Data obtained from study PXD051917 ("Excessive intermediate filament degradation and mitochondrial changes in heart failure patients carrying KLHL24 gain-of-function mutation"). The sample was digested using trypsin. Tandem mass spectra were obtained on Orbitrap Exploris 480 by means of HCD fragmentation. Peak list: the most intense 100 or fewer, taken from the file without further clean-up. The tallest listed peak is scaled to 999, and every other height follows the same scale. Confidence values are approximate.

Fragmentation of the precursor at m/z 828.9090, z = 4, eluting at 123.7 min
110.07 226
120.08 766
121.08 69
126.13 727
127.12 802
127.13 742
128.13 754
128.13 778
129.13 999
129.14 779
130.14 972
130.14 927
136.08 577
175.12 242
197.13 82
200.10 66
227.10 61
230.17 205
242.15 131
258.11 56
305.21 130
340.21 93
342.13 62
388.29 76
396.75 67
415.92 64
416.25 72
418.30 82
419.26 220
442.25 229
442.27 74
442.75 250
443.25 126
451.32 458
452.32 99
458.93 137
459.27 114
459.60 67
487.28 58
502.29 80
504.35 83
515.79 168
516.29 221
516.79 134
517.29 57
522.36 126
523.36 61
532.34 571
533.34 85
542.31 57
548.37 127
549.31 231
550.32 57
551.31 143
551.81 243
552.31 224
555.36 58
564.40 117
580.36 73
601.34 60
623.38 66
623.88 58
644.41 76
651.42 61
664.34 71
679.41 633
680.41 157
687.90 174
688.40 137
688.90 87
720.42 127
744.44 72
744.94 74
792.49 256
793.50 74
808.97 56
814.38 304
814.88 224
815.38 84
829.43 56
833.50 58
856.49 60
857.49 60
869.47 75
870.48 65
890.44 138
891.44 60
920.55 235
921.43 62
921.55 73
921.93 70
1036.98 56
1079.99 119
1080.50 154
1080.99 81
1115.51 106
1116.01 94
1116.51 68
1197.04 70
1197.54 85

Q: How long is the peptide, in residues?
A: 25 residues in total.

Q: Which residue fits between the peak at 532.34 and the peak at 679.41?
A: The spacing of 147.07 matches phenylalanine (F), whose residue mass is 147.07.

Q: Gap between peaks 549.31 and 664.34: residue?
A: They sit 115.03 apart, and that matches aspartate (D) (residue mass 115.03).

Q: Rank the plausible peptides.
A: [TMTpro]-NIFLQYASTEVDGERYMTPEDFVQR
How sure: 0.99

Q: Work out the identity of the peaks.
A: 175.12 [y(1)], 549.31 [y(4)], 664.34 [y(5)], 890.44 [y(7)], 814.38 [y(13)^2], 921.43 [y(15)^2], 1079.99 [y(18)^2], 1115.51 [y(19)^2], 1197.04 [y(20)^2], 419.26 [b(1)], 532.34 [b(2)], 679.41 [b(3)], 792.49 [b(4)], 920.55 [b(5)], 504.35 [a(2)], 651.42 [a(3)], 227.10 [PE internal], 242.15 [LQ internal], 342.13 [PED internal], 120.08 [F immonium], 136.08 [Y immonium], 305.21 [intact tag], 126.13 [tag reporter], 127.12 [tag reporter], 127.13 [tag reporter], 128.13 [tag reporter], 128.13 [tag reporter], 129.13 [tag reporter], 129.14 [tag reporter], 130.14 [tag reporter], 130.14 [tag reporter], 121.08 [F immonium isotope], 533.34 [b(2) isotope], 550.32 [y(4) isotope], 680.41 [b(3) isotope], 793.50 [b(4) isotope], 814.88 [y(13)^2 isotope], 815.38 [y(13)^2 2nd isotope], 891.44 [y(7) isotope], 921.55 [b(5) isotope], 921.93 [y(15)^2 isotope], 1080.50 [y(18)^2 isotope], 1080.99 [y(18)^2 2nd isotope], 1116.01 [y(19)^2 isotope], 1116.51 [y(19)^2 2nd isotope], 1197.54 [y(20)^2 isotope]

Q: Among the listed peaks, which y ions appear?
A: y1, y4, y5, y7, y13, y15, y18, y19 and y20.

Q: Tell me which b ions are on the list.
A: b1, b2, b3, b4 and b5.